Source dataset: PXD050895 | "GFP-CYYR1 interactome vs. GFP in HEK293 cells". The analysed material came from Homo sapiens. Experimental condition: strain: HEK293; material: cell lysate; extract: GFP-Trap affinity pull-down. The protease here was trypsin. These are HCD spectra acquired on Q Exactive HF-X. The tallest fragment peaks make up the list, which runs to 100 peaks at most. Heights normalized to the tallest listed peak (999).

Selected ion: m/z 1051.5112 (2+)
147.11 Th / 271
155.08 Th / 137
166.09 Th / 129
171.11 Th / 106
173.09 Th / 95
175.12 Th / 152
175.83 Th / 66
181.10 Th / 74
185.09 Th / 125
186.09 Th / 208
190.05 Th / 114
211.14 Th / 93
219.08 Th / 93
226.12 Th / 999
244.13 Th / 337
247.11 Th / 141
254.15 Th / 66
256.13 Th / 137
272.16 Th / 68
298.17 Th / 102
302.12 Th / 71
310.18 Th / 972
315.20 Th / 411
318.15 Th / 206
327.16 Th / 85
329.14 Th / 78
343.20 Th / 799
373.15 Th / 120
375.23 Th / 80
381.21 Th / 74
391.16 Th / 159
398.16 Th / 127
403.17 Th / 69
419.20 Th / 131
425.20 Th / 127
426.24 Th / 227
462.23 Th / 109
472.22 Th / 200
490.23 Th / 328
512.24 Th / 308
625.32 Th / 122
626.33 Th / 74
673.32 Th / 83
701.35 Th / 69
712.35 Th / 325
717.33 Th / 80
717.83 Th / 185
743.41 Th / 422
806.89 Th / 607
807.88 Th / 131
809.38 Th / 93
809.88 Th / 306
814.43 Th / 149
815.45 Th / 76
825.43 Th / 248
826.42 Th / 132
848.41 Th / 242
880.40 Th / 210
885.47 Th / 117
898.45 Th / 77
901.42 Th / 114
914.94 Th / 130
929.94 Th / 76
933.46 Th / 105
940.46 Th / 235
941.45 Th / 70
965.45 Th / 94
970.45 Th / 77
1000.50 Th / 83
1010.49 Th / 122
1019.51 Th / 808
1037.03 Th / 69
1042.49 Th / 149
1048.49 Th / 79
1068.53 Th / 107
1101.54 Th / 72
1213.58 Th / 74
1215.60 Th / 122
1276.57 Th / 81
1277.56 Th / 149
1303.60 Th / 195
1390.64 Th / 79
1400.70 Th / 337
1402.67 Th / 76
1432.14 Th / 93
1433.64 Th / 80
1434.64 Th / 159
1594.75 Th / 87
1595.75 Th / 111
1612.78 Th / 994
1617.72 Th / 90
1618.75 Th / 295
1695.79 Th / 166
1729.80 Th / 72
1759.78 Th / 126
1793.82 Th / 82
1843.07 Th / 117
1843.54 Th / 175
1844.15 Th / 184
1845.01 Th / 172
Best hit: ATAVM[Oxidation]PDGQFKDISLSDYK 99%
Modified residues: oxidation on M5
Monoisotopic mass: 2101.0038 Da
Precursor error: +1.9 ppm
Source protein: Peroxiredoxin-1 (PRDX1, Q06830)
Organism: Homo sapiens
Residues whose order the peaks leave open: A1-T2, P6-D7, G8-Q9, F10-K11
Assignments: 147.11 [y1+]; 310.18 [y2+]; 425.20 [y3+]; 512.24 [y4+]; 625.32 [y5+]; 712.35 [y6+]; 825.43 [y7+]; 940.46 [y8+]; 1215.60 [y10+]; 1400.70 [y12+]; 1612.78 [y14+]; 806.89 [y14++]; 880.40 [y15++]; 929.94 [y16++]; 965.45 [y17++]; 173.09 [b2+]; 244.13 [b3+]; 343.20 [b4+]; 490.23 [b5+]; 1277.56 [b12+]; 1594.75 [y14-H2O+]; 1595.75 [y14-NH3+]; 848.41 [y15-CH4SO++]; 933.46 [y17-CH4SO++]; 155.08 [b2-H2O+]; 226.12 [b3-H2O+]; 472.22 [b5-H2O+]; 970.45 [b10-CH4SO+]; 1213.58 [b12-CH4SO+]; 315.20 [a4+]; 462.23 [a5+]; 1019.51 [p-CH4SO++]; 1042.49 [p-H2O++]; 171.11 [internal AV]; 186.09 [internal GQ]; 247.11 [internal VM[Oxidation]]; 318.15 [internal AVM[Oxidation]]; 398.16 [internal PDGQ]; 419.20 [internal TAVM[Oxidation]]